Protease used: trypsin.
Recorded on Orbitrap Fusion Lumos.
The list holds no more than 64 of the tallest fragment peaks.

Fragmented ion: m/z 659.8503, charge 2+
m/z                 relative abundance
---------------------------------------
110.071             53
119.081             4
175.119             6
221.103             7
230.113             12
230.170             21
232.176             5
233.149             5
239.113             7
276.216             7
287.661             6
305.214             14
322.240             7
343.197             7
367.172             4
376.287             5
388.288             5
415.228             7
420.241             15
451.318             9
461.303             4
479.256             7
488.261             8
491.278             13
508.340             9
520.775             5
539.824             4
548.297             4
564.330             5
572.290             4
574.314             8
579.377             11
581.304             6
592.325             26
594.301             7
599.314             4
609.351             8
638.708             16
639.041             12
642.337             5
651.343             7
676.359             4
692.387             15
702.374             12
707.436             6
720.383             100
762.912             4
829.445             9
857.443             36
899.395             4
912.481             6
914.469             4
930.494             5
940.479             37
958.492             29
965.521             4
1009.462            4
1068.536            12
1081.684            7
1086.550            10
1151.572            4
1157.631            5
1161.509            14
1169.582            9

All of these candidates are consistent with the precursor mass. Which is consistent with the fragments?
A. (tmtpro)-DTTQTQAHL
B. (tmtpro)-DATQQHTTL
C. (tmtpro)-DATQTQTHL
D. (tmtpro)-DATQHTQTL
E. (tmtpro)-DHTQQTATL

D, peptide (tmtpro)-DATQHTQTL.

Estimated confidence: high, 99%
Explained peaks: y2 233.149, y5 599.314, b1 420.241, b2 491.278, b3 592.325, b4 720.383, b5 857.443, b6 958.492, b7 1086.550, b8++ 594.301, y3-H2O 343.197, y5-H2O 581.304, b3-H2O 574.314, b4-H2O 702.374, b6-H2O 940.479, b7-H2O 1068.536, b8-H2O 1169.582, a3 564.330, a4 692.387, a5 829.445, a6 930.494, int. HT-H2O 221.103, int. TQ 230.113, int. HT 239.113, int. TQH 367.172, imm H 110.071, whole tag 305.214